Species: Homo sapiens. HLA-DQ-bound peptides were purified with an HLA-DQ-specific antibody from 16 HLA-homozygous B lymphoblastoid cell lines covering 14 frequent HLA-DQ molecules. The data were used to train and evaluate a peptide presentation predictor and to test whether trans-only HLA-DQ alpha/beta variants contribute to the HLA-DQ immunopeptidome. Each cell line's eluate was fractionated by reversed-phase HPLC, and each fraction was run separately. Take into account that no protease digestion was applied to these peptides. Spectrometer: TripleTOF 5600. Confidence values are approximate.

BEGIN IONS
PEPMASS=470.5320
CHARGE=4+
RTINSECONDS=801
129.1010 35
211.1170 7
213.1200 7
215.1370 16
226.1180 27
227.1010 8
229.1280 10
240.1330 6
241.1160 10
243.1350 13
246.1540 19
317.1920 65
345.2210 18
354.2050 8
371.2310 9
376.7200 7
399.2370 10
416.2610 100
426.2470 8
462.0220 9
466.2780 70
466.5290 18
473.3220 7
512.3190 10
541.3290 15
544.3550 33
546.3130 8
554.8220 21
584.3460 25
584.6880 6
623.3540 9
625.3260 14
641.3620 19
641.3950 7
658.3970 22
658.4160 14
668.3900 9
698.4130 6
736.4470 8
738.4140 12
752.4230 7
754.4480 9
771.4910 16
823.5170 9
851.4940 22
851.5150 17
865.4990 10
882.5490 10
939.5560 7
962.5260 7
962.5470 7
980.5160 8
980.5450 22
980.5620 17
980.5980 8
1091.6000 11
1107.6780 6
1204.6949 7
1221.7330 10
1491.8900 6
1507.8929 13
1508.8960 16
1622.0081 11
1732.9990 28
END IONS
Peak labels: 246.1540 (y2 +RA); 317.1920 (y3 +A); 416.2610 (y4 +V); 544.3550 (y5 +K); 658.3970 (y6 +N); 771.4910 (y7 +L); 698.4130 (y12^2+); 1508.8960 (y13 +I); 1622.0081 (y14 +L); 541.3290 (y14^3+); 584.3460 (y15^3+ +E); 371.2310 (b3 +KEL); 882.5490 (b7); 554.8220 (b9^2+ +PE); 1221.7330 (b10 +L); 668.3900 (b11^2+ +N); 229.1280 (y2-NH3); 399.2370 (y4-NH3); 641.3620 (y6-NH3); 754.4480 (y7-NH3); 980.5450 (y9-NH3); 1491.8900 (y13-NH3); 1732.9990 (y15-H2O); 240.1330 (b2-H2O); 241.1160 (b2-NH3); 354.2050 (b3-NH3); 752.4230 (b6-NH3); 376.7200 (b6-NH3^2+); 865.4990 (b7-NH3); 962.5470 (b8-NH3); 1091.6000 (b9-NH3); 546.3130 (b9-NH3^2+); 1204.6949 (b10-NH3); 466.2780 (parent-NH3^4+); 215.1370 (internal EL-CO); 227.1010 (internal PE); 243.1350 (internal EL); 512.3190 (internal LIER); 466.5290 (parent-NH3^4+ iso1); 584.6880 (y15^3+ iso1)
Peptide matches:
#1 KELIERIPELNKVARA (confidence 0.99)
Modified residues: none
Precursor error: -3.3 ppm
Intensity explained: 71%
Protein match: Transferrin receptor protein 1 (TFRC, P02786)
Residues: 574-589